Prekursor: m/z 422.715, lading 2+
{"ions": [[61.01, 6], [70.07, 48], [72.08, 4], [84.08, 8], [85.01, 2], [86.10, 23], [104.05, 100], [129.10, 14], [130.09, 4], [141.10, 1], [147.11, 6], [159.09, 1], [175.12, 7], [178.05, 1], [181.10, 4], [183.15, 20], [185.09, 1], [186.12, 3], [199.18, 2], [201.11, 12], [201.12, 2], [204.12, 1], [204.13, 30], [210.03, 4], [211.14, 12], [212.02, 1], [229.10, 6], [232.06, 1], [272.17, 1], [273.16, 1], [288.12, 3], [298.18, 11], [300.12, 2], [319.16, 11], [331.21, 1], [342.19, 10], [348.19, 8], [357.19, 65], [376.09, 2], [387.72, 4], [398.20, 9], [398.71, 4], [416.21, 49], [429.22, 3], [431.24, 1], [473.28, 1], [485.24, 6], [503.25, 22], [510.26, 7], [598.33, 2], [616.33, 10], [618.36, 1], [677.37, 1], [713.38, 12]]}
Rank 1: MPLSPN[Deamidated]GK - 0.99
Backbone bonds with an ion: 7 of 7
Neutral mass: 843.415 Da
Fragment ions: imm P at 70.07, imm K-NH3 at 84.08, imm L/I at 86.10, imm M at 104.05, y1-H2O at 129.10, y1-NH3 at 130.09, y1 at 147.11, int(PL-CO) at 183.15, int(SP) at 185.09, y2-H2O at 186.12, a2 at 201.11, int(LS) at 201.12, y2 at 204.13, int(PL) at 211.14, b2 at 229.10, int(PLS) at 298.18, int(SPN[Deamidated]) at 300.12, y3 at 319.16, b3 at 342.19, y7-H2O(2+) at 348.19, y7(2+) at 357.19, y4-H2O at 398.20, y4 at 416.21, b4 at 429.22, y5-H2O at 485.24, y5 at 503.25, int(PLSPN[Deamidated]) at 510.26, y6 at 616.33, y7 at 713.38

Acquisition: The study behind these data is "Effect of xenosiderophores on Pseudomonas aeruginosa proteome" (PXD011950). The sample originates from Pseudomonas aeruginosa PAO1. Sample conditions: strain: PAO1; material: cell lysate; medium: iron-starvation medium. Peptides were generated by digestion with trypsin. Spectrometer: Q Exactive.